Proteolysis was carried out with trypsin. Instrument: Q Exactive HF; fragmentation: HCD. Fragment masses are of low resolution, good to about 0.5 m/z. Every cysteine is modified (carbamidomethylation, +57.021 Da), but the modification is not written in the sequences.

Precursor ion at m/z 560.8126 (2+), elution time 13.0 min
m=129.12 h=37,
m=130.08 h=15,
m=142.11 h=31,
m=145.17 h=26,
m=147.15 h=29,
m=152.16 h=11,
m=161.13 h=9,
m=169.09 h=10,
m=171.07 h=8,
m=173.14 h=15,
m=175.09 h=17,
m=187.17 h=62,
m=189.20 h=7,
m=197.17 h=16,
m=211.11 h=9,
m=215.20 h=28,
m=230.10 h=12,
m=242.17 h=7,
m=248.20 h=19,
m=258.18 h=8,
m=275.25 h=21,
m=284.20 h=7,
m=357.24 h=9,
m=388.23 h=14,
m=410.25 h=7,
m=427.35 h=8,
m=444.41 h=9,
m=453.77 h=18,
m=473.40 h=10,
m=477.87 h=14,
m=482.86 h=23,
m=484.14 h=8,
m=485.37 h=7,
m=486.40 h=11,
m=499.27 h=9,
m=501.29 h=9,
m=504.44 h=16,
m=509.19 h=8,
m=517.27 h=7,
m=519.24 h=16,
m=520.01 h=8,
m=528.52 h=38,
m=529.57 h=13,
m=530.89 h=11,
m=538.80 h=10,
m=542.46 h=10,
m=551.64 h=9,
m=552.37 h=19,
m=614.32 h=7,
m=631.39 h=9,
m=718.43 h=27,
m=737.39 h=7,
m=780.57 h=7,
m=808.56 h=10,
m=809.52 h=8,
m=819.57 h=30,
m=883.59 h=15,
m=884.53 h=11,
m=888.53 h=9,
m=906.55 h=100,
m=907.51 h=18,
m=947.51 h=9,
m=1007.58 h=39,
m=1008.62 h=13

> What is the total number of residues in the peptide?
Its length is 10 residues.

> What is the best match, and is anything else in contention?
LTSTSNELKK
Certainty: 99%
Other candidates: nothing close

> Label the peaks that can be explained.
y1-H2O (129.12); y1 (147.15); a2 (187.17); b2-H2O (197.17); b2 (215.20); y2-NH3 (258.18); y2 (275.25); b3-H2O (284.20); y3 (388.23); y7++ (410.25); y8++ (453.77); y9++ (504.44); y4 (517.27); y5-NH3 (614.32); y5 (631.39); y6 (718.43); y7 (819.57); y8-H2O (888.53); y8 (906.55); y8 isotope (907.51); y9 (1007.58); y9 isotope (1008.62)